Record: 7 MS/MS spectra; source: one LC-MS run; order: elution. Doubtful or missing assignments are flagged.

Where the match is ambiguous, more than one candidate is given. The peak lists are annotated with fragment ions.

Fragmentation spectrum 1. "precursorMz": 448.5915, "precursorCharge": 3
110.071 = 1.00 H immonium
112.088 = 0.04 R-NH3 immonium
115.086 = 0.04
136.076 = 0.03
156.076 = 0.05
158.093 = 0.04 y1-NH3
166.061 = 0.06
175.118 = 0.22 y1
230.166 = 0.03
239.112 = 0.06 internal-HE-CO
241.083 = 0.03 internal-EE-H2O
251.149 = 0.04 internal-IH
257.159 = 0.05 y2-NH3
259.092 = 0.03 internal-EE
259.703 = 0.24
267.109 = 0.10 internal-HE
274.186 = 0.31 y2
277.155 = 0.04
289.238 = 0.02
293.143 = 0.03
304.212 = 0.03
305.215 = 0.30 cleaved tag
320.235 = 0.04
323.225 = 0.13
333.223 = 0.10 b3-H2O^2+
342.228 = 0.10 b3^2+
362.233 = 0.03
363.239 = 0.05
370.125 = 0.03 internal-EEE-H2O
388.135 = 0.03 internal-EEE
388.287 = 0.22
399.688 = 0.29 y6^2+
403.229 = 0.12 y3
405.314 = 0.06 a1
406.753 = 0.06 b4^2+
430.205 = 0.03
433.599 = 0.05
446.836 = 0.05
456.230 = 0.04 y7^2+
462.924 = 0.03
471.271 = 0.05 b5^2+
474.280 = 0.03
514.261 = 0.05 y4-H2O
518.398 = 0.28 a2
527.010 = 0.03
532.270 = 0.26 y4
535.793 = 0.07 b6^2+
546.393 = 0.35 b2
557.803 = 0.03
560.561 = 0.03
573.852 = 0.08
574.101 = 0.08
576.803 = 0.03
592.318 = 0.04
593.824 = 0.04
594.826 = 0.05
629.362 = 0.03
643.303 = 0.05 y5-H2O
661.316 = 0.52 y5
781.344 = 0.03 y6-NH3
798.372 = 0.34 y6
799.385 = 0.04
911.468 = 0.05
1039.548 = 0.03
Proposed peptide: K(tmtpro)IHEEEVR (favoured); else (tmtpro)-KIHEEEVR (outside chance)
Neutral mass: 1342.753 Da

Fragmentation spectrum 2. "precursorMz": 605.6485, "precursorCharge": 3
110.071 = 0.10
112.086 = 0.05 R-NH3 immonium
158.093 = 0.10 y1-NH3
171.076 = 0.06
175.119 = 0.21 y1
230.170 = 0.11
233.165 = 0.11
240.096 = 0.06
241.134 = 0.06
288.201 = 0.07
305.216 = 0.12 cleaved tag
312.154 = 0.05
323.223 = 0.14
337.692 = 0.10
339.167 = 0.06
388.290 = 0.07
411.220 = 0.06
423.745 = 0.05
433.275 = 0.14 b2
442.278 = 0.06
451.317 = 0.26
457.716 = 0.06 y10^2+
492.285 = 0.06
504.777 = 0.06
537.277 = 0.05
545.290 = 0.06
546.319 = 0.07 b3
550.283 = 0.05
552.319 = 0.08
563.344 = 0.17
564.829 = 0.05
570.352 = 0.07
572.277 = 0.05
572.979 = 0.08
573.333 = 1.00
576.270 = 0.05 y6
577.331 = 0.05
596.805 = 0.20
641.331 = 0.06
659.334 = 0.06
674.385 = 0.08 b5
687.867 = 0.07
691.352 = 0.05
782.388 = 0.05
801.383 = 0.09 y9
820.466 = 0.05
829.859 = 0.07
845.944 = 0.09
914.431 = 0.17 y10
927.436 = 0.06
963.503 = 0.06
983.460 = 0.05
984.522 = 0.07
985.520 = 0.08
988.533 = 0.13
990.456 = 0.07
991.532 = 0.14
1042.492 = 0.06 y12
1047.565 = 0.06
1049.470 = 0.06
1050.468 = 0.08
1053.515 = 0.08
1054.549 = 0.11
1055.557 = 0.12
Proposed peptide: (tmtpro)-GAP(ox)GAVGAP(ox)GPAGATGDR (uncertain)
Neutral mass: 1813.924 Da

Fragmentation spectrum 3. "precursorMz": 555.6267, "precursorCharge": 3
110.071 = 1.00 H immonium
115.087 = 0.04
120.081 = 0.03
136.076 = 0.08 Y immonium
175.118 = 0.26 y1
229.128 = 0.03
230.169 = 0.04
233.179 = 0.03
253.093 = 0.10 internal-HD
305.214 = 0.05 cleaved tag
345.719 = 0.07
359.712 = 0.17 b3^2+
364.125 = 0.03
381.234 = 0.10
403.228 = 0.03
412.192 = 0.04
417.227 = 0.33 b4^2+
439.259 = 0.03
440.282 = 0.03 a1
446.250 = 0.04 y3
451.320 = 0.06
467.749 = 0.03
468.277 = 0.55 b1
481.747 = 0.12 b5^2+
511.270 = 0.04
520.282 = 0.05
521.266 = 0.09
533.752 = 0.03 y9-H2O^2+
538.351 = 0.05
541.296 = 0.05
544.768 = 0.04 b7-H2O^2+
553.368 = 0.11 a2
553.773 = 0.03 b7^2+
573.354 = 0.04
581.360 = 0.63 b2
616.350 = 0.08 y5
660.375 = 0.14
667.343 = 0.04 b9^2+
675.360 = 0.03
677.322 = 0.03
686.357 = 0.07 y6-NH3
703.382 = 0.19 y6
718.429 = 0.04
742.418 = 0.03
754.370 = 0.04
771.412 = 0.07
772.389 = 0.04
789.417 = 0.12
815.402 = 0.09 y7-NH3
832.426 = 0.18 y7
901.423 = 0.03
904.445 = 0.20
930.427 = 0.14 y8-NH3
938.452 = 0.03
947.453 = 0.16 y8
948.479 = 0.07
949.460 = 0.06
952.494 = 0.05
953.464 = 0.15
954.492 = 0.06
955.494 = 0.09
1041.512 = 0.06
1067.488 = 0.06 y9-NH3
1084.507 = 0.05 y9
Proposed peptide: (tmtpro)-YLHDESGLNR(cit)R (favoured); else (tmtpro)-YLHDESGLN(deam)RR (outside chance)
Neutral mass: 1663.858 Da

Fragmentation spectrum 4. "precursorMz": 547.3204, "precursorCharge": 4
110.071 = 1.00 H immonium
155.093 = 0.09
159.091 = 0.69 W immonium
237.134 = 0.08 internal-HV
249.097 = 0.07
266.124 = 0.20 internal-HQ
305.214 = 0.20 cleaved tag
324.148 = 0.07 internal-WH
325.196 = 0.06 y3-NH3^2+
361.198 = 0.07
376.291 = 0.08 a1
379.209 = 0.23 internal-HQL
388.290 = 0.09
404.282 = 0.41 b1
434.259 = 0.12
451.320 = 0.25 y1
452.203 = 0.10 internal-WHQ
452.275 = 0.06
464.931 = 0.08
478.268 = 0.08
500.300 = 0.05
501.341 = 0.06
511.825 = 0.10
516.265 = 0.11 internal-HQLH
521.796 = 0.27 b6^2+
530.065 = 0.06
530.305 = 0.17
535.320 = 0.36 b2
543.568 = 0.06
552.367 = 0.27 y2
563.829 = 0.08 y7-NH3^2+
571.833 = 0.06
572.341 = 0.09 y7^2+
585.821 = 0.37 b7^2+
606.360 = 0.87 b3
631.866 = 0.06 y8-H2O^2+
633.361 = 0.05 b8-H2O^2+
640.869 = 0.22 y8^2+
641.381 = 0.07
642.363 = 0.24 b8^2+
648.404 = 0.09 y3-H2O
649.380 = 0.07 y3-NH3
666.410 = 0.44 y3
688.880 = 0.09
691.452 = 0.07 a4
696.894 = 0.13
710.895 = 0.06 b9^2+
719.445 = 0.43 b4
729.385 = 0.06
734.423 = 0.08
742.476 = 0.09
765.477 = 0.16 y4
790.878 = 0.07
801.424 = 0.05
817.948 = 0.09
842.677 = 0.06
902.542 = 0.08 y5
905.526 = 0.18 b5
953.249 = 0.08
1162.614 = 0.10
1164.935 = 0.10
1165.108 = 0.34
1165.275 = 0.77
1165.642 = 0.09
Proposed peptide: (tmtpro)-VMALWHQLHVNTK(tmtpro) via the M+1 peak (secure)
Neutral mass: 2185.252 Da (M+1 peak)

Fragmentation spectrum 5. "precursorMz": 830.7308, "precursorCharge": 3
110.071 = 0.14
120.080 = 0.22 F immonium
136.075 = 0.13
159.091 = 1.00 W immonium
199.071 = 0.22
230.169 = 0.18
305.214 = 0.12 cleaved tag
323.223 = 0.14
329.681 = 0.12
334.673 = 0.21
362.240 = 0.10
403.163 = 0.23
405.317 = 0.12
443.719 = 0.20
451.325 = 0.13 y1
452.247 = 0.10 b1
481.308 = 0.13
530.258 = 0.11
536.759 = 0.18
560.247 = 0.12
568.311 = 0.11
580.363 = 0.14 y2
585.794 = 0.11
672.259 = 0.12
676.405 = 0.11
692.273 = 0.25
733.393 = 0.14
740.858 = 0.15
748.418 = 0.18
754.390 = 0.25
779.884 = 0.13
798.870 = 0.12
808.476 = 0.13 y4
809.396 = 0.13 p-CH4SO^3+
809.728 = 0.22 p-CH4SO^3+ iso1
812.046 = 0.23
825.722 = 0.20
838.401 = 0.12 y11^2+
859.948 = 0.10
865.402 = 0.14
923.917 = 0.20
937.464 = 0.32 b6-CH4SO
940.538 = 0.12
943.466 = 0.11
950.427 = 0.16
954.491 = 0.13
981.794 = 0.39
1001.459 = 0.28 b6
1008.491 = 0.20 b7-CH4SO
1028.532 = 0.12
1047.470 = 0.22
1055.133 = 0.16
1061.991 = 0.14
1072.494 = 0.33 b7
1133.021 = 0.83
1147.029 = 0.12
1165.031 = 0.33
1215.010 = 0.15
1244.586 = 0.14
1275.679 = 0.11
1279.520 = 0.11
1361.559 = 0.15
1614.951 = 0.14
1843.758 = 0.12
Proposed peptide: (tmtpro)-M(ox)FSEADAC(cam)ELWIDEK(tmtpro) + a sodium ion in place of a proton (+21.982 Da) (site open) (favoured)
Neutral mass: 2489.171 Da

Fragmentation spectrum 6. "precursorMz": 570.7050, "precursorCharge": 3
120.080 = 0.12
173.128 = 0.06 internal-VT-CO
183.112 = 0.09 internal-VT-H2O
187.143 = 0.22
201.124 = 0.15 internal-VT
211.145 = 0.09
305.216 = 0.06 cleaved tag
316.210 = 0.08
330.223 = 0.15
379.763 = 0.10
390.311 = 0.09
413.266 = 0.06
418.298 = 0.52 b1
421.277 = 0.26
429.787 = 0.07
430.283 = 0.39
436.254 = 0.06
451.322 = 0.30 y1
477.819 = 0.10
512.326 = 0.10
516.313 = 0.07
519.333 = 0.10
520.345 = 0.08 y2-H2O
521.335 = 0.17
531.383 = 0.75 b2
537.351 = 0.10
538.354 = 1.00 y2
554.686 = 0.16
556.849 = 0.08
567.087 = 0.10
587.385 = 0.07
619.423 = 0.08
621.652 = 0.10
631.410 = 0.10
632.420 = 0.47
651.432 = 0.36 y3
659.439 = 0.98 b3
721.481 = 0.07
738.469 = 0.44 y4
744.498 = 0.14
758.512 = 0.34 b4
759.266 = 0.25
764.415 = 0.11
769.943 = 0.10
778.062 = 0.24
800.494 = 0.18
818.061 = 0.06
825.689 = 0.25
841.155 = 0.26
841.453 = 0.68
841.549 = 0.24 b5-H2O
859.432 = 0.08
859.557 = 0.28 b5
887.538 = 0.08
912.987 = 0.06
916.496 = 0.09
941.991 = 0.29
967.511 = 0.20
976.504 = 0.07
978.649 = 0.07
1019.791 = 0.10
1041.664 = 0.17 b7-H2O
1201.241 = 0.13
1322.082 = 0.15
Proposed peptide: (tmtpro)-LLQVTISLSK(tmtpro) (secure)
Neutral mass: 1709.093 Da
Termini: one end was not made by the enzyme

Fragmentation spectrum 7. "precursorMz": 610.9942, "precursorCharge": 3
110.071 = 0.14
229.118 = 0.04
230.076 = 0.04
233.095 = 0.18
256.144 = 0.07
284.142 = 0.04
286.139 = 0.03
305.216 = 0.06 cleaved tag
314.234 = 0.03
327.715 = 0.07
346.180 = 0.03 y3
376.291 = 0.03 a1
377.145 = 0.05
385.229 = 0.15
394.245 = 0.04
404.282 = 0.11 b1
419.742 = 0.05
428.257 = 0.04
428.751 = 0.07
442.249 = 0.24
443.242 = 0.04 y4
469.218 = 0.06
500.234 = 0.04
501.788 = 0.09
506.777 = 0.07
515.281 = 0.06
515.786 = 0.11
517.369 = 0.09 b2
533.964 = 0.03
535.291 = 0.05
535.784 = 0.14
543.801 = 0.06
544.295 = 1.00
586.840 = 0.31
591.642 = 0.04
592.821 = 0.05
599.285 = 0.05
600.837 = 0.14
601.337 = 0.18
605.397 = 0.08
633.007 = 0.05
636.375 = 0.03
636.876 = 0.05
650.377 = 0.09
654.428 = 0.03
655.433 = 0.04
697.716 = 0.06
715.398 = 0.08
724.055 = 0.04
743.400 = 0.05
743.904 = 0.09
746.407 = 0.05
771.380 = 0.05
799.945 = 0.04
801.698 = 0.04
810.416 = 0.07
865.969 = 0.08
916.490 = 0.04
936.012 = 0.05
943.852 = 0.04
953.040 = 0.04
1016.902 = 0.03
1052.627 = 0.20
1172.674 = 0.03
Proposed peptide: (tmtpro)-VLTMSGWNPPPGNR via the M+1 peak (outside chance)
Neutral mass: 1829.961 Da (M+1 peak)

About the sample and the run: Organism: Homo sapiens. The sample: run type: fraction series; material: spinal cord tissue; extract: high-pH reversed-phase peptide fraction; fraction: 54. enzyme=trypsin. The fragmentation method was HCD, and the measurements were made on Orbitrap Astral.